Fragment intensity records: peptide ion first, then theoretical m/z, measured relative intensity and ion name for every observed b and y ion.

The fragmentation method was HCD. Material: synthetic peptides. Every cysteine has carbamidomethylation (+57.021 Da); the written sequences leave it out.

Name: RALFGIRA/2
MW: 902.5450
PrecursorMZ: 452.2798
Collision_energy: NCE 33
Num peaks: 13
228.146 6 b2
246.156 5 y2
273.163 4 b5^2
341.230 16 b3
359.240 2 y3
407.756 43 b7^2
416.262 17 y4
488.298 21 b4
545.319 100 b5
563.330 33 y5
658.404 54 b6
676.414 64 y6
747.451 56 y7

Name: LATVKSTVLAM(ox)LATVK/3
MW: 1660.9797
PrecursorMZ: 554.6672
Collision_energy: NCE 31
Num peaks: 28
147.113 45 y1
185.128 47 b2
246.181 12 y2
286.176 16 b3
339.696 11 y6^2
347.229 25 y3
375.215 22 y7^2
385.245 8 b4
418.266 32 y4
431.757 18 y8^2
492.808 4 b10^2
513.340 7 b5
531.350 51 y5
566.326 7 b11^2
575.331 4 y11^2
600.372 9 b6
639.378 26 y12^2
678.385 62 y6
688.913 8 y13^2
701.419 25 b7
739.437 32 y14^2
749.423 100 y7
774.955 28 y15^2
800.488 59 b8
862.507 37 y8
913.572 16 b9
984.609 5 b10
1149.655 13 y11

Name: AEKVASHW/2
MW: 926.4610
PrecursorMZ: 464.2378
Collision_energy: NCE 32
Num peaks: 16
201.087 31 b2
205.097 29 y1
329.182 9 b3
342.156 71 y2
362.193 8 b7^2
364.198 53 y6^2
428.250 27 b4
428.719 10 y7^2
429.188 36 y3
499.287 5 b5
500.225 81 y4
586.320 10 b6
599.294 100 y5
723.378 17 b7
727.389 67 y6
856.431 6 y7

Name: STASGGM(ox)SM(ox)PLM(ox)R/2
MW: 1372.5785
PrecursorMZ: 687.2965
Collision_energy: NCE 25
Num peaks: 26
175.119 10 y1
189.087 13 b2
260.124 7 b3
322.154 11 y2
347.156 17 b4
404.178 5 b5
457.201 2 y7^2
461.199 2 b6
485.711 4 y8^2
514.222 13 y9^2
532.291 100 y4
557.738 55 y10^2
593.257 69 y11^2
608.234 6 b7
643.781 8 y12^2
679.327 12 y5
695.266 4 b8
766.359 26 y6
842.302 21 b9
913.394 10 y7
970.415 22 y8
1027.437 46 y9
1052.439 4 b11
1114.469 27 y10
1185.506 13 y11
1199.474 2 b12

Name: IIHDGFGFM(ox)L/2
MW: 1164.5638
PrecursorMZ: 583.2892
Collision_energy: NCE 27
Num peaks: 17
132.102 8 y1
227.175 3 b2
279.137 34 y2
364.234 9 b3
426.206 3 y3
444.224 14 b8^2
479.261 4 b4
483.227 2 y4
517.742 10 b9^2
536.283 3 b5
683.351 12 b6
740.373 37 b7
802.344 2 y7
887.441 100 b8
939.403 5 y8
1034.476 21 b9
1052.487 3 y9

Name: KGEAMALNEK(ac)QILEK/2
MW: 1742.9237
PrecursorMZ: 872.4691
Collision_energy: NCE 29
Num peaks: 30
147.113 49 y1
186.124 6 b2
276.155 55 y2
315.166 32 b3
386.203 34 b4
389.239 100 y3
502.324 37 y4
517.244 45 b5
557.782 22 b10^2
588.281 56 b6
621.811 61 b11^2
630.382 19 y5
678.353 28 b12^2
701.365 63 b7
799.416 6 b14^2
800.488 28 y6
815.408 24 b8
929.530 23 y7
944.451 40 b9
1043.573 80 y8
1114.556 41 b10
1156.657 65 y9
1227.694 84 y10
1242.615 65 b11
1355.699 44 b12
1358.735 40 y11
1429.772 22 y12
1468.783 28 b13
1597.825 19 b14
1615.836 28 y14

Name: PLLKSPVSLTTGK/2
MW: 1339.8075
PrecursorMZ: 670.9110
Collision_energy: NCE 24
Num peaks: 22
147.113 8 y1
204.134 9 y2
211.144 49 b2
305.182 11 y3
324.228 52 b3
406.230 9 y4
452.323 35 b4
509.301 6 y10^2
519.314 3 y5
539.355 25 b5
565.843 34 y11^2
606.346 7 y6
622.385 17 y12^2
735.476 3 b7
802.467 48 y8
889.499 100 y9
935.592 7 b9
1017.594 44 y10
1036.640 8 b10
1130.678 28 y11
1137.688 5 b11
1194.709 5 b12

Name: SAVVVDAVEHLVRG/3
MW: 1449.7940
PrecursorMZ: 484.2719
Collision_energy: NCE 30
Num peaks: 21
159.076 41 b2
232.140 6 y2
258.145 30 b3
291.180 5 y5^2
331.209 8 y3
355.701 4 y6^2
357.213 12 b4
405.235 6 y7^2
440.754 28 y8^2
444.293 11 y4
456.282 3 b5
498.267 44 y9^2
547.801 100 y10^2
581.352 27 y5
597.336 64 y11^2
646.870 18 y12^2
710.394 38 y6
809.463 17 y7
880.500 13 y8
995.527 35 y9
1094.595 15 y10

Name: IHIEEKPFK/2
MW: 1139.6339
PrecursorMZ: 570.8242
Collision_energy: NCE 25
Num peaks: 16
147.113 5 y1
251.150 92 b2
294.181 2 y2
364.234 26 b3
391.234 13 y3
493.277 6 b4
497.771 5 b8^2
514.282 95 y8^2
519.329 10 y4
622.320 9 b5
648.372 7 y5
750.414 5 b6
777.414 30 y6
890.498 100 y7
994.536 4 b8
1027.557 1 y8

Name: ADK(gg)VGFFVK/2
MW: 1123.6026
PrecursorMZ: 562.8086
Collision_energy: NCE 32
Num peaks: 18
147.113 31 y1
187.071 7 b2
246.181 22 y2
393.250 18 y3
429.209 32 b3
440.222 2 b7^2
469.777 19 y7^2
527.290 9 y8^2
528.278 11 b4
540.318 9 y4
585.299 2 b5
597.340 100 y5
696.408 77 y6
732.367 5 b6
879.436 6 b7
938.546 12 y7
978.504 3 b8
1053.573 4 y8

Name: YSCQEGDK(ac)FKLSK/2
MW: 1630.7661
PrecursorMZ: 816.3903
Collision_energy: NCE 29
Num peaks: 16
147.113 18 y1
234.145 76 y2
251.103 10 b2
347.229 55 y3
411.133 10 b3
475.324 31 y4
622.392 11 y5
668.234 14 b5
691.343 87 y11^2
734.859 65 y12^2
792.498 30 y6
840.283 9 b7
964.546 100 y8
1093.589 73 y9
1221.647 27 y10
1398.636 15 b11

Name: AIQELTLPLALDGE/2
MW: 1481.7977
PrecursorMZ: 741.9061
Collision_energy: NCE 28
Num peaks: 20
148.060 15 y1
185.128 8 b2
205.082 25 y2
313.187 11 b3
320.109 22 y3
433.193 15 y4
442.230 22 b4
504.230 14 y5
555.314 16 b5
617.314 2 y6
656.361 23 b6
714.367 100 y7
769.445 15 b7
827.451 23 y8
866.498 4 b8
928.499 4 y9
979.582 3 b9
1041.583 1 y10
1050.619 6 b10
1163.703 1 b11

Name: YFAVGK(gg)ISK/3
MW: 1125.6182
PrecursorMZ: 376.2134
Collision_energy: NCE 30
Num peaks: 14
147.113 27 y1
234.145 61 y2
295.187 12 y4^2
311.139 47 b2
323.698 3 y5^2
347.229 43 y3
373.232 9 y6^2
382.176 25 b3
408.751 2 y7^2
481.245 3 b4
589.367 67 y4
646.388 100 y5
745.457 30 y6
816.494 11 y7